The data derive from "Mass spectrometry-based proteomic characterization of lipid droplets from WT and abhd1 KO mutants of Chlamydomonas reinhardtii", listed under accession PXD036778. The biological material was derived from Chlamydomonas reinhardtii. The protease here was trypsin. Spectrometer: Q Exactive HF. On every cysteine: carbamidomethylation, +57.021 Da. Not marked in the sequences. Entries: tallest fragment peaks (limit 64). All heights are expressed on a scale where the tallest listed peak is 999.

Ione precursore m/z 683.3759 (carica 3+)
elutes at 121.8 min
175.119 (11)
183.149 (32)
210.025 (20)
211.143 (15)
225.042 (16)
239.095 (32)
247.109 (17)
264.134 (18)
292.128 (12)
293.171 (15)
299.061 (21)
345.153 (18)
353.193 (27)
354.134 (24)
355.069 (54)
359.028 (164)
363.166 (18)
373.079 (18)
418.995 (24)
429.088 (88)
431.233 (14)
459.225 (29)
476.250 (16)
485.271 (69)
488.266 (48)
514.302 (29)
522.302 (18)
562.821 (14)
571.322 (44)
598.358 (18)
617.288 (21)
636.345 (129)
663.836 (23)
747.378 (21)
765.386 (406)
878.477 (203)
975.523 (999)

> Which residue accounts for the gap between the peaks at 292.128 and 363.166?
Taking the difference yields 71.038, in agreement with alanine (A), residue mass 71.037.

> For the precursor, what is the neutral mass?
A neutral mass of 2047.106 Da follows from (m/z − 1.00728) × 3.

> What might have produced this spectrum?
QYALIKADGIPIENYIAR (99%)

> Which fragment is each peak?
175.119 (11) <y1+>
183.149 (32) <internal IP-CO>
210.025 (20) <?>
211.143 (15) <internal IP>
225.042 (16) <?>
239.095 (32) <?>
247.109 (17) <?>
264.134 (18) <a2+>
292.128 (12) <b2+>
293.171 (15) <?>
299.061 (21) <?>
345.153 (18) <b3-H2O+>
353.193 (27) <?>
354.134 (24) <?>
355.069 (54) <?>
359.028 (164) <?>
363.166 (18) <b3+>
373.079 (18) <?>
418.995 (24) <?>
429.088 (88) <?>
431.233 (14) <?>
459.225 (29) <b4-NH3+>
476.250 (16) <b4+>
485.271 (69) <?>
488.266 (48) <y8++>
514.302 (29) <?>
522.302 (18) <y4+>
562.821 (14) <?>
571.322 (44) <b5-H2O+>
598.358 (18) <?>
617.288 (21) <internal PIENY>
636.345 (129) <y5+>
663.836 (23) <?>
747.378 (21) <y6-H2O+>
765.386 (406) <y6+>
878.477 (203) <y7+>
975.523 (999) <y8+>

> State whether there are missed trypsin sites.
The peptide has 1, after K6.

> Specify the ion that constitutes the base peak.
m/z 975.523 is y8+: the last 8 residues (PIENYIAR), charge 1+.

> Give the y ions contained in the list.
y1, y4, y5, y6, y7 and y8.